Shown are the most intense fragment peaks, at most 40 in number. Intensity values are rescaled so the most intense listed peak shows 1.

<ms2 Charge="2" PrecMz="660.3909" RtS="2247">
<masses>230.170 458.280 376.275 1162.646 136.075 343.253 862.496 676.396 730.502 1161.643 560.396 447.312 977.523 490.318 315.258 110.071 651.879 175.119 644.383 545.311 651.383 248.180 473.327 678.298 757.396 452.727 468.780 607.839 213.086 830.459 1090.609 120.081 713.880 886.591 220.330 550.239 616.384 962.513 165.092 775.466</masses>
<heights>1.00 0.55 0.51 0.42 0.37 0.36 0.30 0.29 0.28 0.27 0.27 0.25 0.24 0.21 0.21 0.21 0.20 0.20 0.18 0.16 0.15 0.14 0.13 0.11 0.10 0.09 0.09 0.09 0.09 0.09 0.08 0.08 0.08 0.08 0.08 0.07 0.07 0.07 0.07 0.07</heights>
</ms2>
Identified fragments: y1 +K(tmt) (376.28), y2 +N (490.32), y3 +W (676.40), y4 +V (775.47), y5 +S (862.50), y6 +D (977.52), b1 +(tmt)-I (343.25), b2 +D (458.28), b3 +S (545.31), b4 +V (644.38), b5 +W (830.46), a1 (315.26), a4 (616.38), prec-H2O(2+) (651.38), prec-NH3(2+) (651.88), tag ion (230.17)
Putative peptide: (tmt)-IDSVWNK(tmt)
ID confidence: 99%
PTMs: a TMT 6/10/11-plex tag on the N-terminus and a TMT 6/10/11-plex tag on K7
Calculated mass: 1318.7651 Da
Cleavages seen: 6 of 6
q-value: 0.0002
Precursor neutral mass: 1318.767 Da

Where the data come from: Organism(s): Oceanidesulfovibrio marinus. The sample: run type: fraction series; strain: CS1; material: cells. Protein cleavage by trypsin. Peptides were fragmented with HCD and the spectra were recorded on Q Exactive Plus.